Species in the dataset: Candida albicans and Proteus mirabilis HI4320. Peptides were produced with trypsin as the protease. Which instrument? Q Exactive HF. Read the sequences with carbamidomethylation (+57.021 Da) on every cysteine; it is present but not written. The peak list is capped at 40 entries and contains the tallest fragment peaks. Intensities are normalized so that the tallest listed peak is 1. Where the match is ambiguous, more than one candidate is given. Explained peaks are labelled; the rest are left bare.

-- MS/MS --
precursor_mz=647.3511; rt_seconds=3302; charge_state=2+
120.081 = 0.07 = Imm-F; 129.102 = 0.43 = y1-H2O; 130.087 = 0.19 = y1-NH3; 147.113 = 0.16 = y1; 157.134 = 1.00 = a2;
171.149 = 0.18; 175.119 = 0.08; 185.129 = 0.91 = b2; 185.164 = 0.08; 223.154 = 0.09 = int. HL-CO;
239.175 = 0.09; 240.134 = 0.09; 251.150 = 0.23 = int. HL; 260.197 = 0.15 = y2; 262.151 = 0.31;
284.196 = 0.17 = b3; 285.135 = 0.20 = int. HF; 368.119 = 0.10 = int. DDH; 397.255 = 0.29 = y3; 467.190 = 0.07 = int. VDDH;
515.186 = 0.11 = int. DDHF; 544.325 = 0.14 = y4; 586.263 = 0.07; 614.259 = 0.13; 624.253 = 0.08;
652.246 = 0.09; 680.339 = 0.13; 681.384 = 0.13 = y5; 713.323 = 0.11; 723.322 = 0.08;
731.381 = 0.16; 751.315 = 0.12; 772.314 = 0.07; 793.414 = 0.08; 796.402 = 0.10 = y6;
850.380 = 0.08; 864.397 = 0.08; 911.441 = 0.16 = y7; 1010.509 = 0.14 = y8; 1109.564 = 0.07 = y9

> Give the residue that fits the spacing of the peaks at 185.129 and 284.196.
The difference is 99.067, which corresponds to valine (V), residue mass 99.068.

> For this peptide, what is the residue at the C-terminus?
K, that is, lysine.

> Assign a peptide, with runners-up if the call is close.
1. ALVVDDHFHLK (99%)

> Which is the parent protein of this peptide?
Inosine-5'-monophosphate dehydrogenase (guaB, B4EY60, Proteus mirabilis), residues 183 to 193.

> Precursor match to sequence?
Theory gives m/z 647.3511; the error is then -0.1 ppm.

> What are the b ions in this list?
b2 and b3.